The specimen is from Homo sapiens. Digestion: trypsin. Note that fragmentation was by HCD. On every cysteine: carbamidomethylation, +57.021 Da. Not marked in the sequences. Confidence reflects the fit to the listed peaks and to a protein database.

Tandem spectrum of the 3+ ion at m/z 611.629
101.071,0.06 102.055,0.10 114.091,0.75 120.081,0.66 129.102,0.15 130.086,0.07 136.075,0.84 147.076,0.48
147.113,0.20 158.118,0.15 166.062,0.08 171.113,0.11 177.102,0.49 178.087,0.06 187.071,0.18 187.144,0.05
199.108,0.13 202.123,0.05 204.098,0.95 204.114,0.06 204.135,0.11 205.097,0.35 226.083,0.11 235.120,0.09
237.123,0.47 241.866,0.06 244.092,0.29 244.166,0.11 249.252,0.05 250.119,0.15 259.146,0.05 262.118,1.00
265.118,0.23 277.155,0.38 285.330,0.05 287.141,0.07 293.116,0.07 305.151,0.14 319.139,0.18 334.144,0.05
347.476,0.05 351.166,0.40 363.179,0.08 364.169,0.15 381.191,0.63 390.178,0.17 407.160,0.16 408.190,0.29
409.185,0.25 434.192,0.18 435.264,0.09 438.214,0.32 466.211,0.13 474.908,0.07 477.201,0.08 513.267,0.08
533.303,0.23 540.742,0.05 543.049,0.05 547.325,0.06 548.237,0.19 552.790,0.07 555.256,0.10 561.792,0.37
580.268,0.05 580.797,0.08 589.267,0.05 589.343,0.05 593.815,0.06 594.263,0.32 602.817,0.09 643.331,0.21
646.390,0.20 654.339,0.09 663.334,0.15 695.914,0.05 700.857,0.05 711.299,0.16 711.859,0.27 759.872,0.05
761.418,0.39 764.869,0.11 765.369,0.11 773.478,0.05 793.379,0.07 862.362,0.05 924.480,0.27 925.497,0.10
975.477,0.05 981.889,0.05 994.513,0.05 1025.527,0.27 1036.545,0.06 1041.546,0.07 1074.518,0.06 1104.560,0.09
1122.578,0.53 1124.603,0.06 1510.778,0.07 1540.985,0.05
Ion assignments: imm E 102.055 | a1+ 114.091 | y1-H2O+ 129.102 | y1-NH3+ 130.086 | imm Y 136.075 | y1+ 147.113 | a2+ 277.155 | b2-H2O+ 287.141 | b2+ 305.151 | int. YEN 407.160 | b3+ 434.192 | int. PTYD 477.201 | y8++ 513.267 | y4+ 533.303 | b4+ 548.237 | y9-H2O++ 552.790 | y9++ 561.792 | y10++ 643.331 | y5+ 646.390 | b5+ 711.299 | y6+ 761.418 | y12++ 764.869 | y12++ iso1 765.369 | y7+ 924.480 | y8+ 1025.527 | y9-H2O+ 1104.560 | y9+ 1122.578
Plausible peptides:
1. (ac)-VYENYPTYDLTERK - high, 99%
PTMs: acetylation on the N-terminus; Matched intensity: 35%; From protein: Protein DEK (DEK, P35659); Species: Homo sapiens; Precursor neutral mass: 1831.865 Da